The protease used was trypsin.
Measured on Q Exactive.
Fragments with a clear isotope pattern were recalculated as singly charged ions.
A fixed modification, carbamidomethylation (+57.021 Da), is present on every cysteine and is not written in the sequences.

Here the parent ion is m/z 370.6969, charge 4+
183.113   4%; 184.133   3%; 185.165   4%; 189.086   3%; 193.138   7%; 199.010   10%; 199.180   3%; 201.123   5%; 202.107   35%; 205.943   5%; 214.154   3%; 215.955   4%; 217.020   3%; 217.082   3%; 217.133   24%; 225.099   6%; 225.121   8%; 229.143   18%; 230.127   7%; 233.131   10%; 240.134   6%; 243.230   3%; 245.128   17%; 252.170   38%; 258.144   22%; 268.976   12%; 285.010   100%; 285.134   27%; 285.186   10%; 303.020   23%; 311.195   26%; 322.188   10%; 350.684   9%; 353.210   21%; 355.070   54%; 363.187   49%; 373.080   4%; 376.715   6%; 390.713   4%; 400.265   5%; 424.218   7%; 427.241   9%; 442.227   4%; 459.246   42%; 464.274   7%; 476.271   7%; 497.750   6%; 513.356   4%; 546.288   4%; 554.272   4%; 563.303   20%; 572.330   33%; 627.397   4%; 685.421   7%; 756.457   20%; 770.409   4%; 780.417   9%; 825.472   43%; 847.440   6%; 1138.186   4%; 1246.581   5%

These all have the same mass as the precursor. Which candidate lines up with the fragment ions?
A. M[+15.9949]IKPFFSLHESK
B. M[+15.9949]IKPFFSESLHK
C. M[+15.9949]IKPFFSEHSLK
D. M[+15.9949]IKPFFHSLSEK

Candidate D, M[+15.9949]IKPFFHSLSEK. Matched b and y ion counts: 8 for A, 7 for B, 7 for C and 11 for D.

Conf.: 0.99
Explained peaks: {"y4-NH3++": 230.127, "a2": 233.131, "y2-H2O": 258.144, "y6++": 350.684, "y3": 363.187, "b6++": 390.713, "y7++": 424.218, "b7++": 459.246, "y4": 476.271, "y8++": 497.750, "y9++": 546.288, "y5": 563.303, "b6": 780.417, "y7": 847.440}